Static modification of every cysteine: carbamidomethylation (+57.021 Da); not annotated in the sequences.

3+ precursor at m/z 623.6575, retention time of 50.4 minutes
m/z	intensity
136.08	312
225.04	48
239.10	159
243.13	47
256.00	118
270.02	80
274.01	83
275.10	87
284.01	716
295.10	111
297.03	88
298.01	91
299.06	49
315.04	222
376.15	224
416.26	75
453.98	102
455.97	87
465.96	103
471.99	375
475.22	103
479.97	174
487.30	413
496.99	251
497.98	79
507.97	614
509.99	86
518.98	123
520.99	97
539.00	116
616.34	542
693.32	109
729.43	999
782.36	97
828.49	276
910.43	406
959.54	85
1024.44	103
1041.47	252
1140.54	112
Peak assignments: 416.26 [y3]; 487.30 [y4]; 616.34 [y5]; 729.43 [y6]; 828.49 [y7]; 959.54 [y8]; 782.36 [b8]; 910.43 [b9]; 1041.47 [b10]; 1140.54 [b11]; 1024.44 [b10-NH3]; 243.13 [LE internal]
Candidates: {"APPNSSLDQMVLEAQLR": "probable"}
Molecular formula: C79H133N23O27S
Calculated monoisotopic mass: 1867.9462 Da
Species: Homo sapiens
Residues the ladder does not order: A1-D8, Q15-R17

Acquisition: Biological source: Homo sapiens. Proteins were digested with trypsin. Ions fragmented via HCD.